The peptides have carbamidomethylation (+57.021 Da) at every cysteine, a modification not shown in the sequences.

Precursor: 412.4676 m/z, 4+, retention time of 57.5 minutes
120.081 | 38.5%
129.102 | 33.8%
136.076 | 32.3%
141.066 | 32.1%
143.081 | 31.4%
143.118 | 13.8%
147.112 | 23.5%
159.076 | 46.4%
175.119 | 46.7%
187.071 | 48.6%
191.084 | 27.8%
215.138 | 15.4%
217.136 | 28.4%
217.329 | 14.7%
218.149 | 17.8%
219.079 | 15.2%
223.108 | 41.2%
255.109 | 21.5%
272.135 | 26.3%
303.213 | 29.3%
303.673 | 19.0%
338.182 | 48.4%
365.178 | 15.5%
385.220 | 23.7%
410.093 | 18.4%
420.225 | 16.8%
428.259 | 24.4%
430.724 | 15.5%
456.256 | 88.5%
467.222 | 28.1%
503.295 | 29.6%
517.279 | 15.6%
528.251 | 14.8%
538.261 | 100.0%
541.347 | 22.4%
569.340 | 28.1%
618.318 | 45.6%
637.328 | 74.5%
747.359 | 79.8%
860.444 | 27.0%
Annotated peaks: y1 at 175.119, b2-17 at 255.109, b2 at 272.135, y2 at 303.213, y6-18^2+ at 365.178, b3 at 385.220, a4 at 428.259, y7^2+ at 430.724, b4 at 456.256, y4 at 503.295, a5 at 541.347, b5 at 569.340, y5 at 618.318, y6 at 747.359, y7 at 860.444
ID: DRIALSMIEDAEKR [very high, 99%]
Precursor mass error: -2.7 ppm
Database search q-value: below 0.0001
From protein: Cysteine synthase (cysK, A0AAX1JZP6)
Taxon: Streptococcus mutans
Observed mass: 1645.841 Da
Stretches of unproven order: D1-R2, S6-M7, A11-E12

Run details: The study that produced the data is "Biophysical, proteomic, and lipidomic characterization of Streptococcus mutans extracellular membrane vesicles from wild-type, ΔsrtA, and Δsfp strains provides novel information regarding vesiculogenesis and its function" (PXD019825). Sample origin: Streptococcus mutans serotype C. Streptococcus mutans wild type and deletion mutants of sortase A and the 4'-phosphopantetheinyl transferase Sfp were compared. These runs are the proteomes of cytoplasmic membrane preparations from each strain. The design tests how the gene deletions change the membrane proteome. Proteins were proteolysed with trypsin. Data acquired on Q Exactive HF.